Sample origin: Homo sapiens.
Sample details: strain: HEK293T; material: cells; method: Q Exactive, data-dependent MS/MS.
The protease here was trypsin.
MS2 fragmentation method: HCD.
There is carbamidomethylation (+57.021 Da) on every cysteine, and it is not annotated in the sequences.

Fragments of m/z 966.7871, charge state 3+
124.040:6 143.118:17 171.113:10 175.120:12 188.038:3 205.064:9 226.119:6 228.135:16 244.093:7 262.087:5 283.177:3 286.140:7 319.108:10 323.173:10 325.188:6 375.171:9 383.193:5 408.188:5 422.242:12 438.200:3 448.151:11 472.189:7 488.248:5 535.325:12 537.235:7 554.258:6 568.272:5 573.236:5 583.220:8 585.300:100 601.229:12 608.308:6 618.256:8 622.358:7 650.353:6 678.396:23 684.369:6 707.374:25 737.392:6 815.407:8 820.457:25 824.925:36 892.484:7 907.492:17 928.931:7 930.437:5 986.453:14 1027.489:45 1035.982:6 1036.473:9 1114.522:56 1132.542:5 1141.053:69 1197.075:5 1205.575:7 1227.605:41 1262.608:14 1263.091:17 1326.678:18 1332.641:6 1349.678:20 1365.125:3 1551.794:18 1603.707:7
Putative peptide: GIGM(ox)NEPLVDCEGYPRSDVDLYQVR [0.90]
Modified residues: oxidation on M4 | Elemental formula: C123H192N34O43S2 | Precursor error: +2.4 ppm | Explained intensity: 31% | Protein: 26S proteasome non-ATPase regulatory subunit 9 (PSMD9, O00233) | Residues: 49-73 | Measured neutral mass: 2897.339 Da
Fragment ions: 143.12 a(2); 171.11 b(2); 175.12 y(1); 228.14 b(3); 319.11 int(GM(ox)N); 375.17 b(4); 448.15 int(GM(ox)NE); 472.19 b(5)-17; 554.26 b(6)-64; 601.23 b(6)-17; 618.26 b(6); 678.40 y(5); 892.48 y(7); 928.93 y(15)(2+); 986.45 y(16)(2+); 1035.98 y(17)(2+); 1132.54 y(19)-17(2+); 1141.05 y(19)(2+); 1197.08 y(20)-17(2+); 1205.58 y(20)(2+); 1262.61 y(21)(2+)
Probably mixed in: GIDPPQVLSPDMVPPSER, charge 2, m/z 967.49; its peaks: 286.14 b(3); 383.19 b(4); 488.25 y(4); 585.30 y(5); 608.31 b(6); 684.37 y(6); 707.37 b(7); 815.41 y(7); 820.46 b(8); 907.49 b(9); 930.44 y(8); 1027.49 y(9); 1114.52 y(10); 1227.61 y(11); 1326.68 y(12); 1349.68 b(13); 1551.79 y(14)